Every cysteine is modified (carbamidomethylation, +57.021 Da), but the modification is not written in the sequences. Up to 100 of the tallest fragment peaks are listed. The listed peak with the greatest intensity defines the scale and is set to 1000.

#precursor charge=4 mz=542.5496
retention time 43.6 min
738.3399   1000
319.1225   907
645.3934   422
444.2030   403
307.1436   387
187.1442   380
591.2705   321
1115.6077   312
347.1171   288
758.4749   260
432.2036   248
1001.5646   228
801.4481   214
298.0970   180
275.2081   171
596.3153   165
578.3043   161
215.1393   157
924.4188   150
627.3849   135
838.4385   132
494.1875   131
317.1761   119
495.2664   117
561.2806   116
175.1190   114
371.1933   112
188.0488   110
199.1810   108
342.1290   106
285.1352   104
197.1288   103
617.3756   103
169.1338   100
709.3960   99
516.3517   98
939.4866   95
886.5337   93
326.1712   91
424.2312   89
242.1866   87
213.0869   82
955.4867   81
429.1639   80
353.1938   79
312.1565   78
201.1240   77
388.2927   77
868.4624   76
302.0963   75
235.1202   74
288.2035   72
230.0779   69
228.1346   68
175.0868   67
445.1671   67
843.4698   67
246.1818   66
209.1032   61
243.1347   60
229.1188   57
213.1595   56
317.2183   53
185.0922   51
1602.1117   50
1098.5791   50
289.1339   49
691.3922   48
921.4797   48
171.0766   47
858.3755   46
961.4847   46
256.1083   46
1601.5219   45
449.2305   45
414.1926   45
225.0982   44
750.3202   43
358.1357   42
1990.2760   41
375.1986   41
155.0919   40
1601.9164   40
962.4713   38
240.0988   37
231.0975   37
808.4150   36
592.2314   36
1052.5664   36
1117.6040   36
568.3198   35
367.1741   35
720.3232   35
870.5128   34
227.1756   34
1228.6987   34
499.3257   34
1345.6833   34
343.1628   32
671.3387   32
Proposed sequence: KSHAATLETLNDQIEQLKK, probability 0.99
Chemical formula: C93H159N27O32; Monoisotopic mass: 2166.1644 Da; Intensity explained: 28%; Neutral mass: 2166.169 Da; Residues whose order the peaks leave open: K1-H3
Interpreted peaks: y2 at 275.2081, int. LND at 343.1628, b3 at 353.1938, int. NDQ at 358.1357, int. SHAA at 367.1741, int. QIE at 371.1933, y3 at 388.2927, b4 at 424.2312, b5 at 495.2664, y4-NH3 at 499.3257, y4 at 516.3517, a6 at 568.3198, b6-H2O at 578.3043, b6 at 596.3153, y5-H2O at 627.3849, y5 at 645.3934, b7-H2O at 691.3922, b7 at 709.3960, y6 at 758.4749, b8 at 838.4385, y7 at 886.5337, b9-H2O at 921.4797, b9 at 939.4866, y8 at 1001.5646, b10 at 1052.5664, y9-NH3 at 1098.5791, y9 at 1115.6077, y10 at 1228.6987

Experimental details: The origin of the sample is Schistosoma mansoni. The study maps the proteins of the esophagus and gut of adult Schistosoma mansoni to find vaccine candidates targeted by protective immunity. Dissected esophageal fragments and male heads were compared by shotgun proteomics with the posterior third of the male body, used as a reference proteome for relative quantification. Experimental condition: material: esophageal fragment; time: adult, 45 days after mouse infection. The peptides result from digestion with trypsin.